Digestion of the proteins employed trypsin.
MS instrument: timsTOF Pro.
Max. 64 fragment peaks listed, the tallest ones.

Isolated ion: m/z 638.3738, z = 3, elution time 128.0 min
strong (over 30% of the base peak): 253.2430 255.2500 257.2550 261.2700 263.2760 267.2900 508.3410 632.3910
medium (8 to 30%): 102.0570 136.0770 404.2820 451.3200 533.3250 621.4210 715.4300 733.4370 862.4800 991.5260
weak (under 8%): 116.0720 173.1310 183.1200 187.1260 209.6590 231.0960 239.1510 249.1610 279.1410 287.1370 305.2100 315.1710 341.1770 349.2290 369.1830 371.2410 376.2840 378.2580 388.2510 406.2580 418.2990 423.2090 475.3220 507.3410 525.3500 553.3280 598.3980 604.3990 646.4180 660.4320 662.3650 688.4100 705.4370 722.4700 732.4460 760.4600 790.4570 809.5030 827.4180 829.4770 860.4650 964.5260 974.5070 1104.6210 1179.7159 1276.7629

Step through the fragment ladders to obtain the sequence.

The neutral mass calculated from the precursor m/z 638.3738 and charge 3+ is 1912.100 Da.

y series read C-terminus first; origin at water plus a proton (19.018):
y1 451.3200: +432.3022 = K(+304.21)
y2 508.3410: +57.0210 = G
y3 621.4210: +113.0800 = L/I
y4 722.4700: +101.0490 = T
y5 809.5030: +87.0330 = S
Going from the last y ion to the whole peptide (MH+): 1103.60 = an open gap

b ladder, read from the N-terminal end, beginning with a proton (1.007):
b1 404.2820: +403.2747 = V with the terminal +304.21
b2 533.3250: +129.0430 = E
b3 632.3910: +99.0660 = V
b4 733.4370: +101.0460 = T
b5 862.4800: +129.0430 = E
b6 991.5260: +129.0460 = E
b7 1104.6210: +113.0950 = L/I

The spectrum is assigned to [TMTpro]-VEVTEELSTLGK[TMTpro], calculated mass 1912.101 Da. These steps cannot tell L from I.

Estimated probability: 99%
Interpreted peaks: a1 = 376.2840, b1 = 404.2820, y1 = 451.3200, y2 = 508.3410, b2 = 533.3250, a3 = 604.3990, y3 = 621.4210, b3 = 632.3910, y4-NH3 = 705.4370, b4-H2O = 715.4300, y4 = 722.4700, b4 = 733.4370, y5 = 809.5030, b5 = 862.4800, b6 = 991.5260, b7 = 1104.6210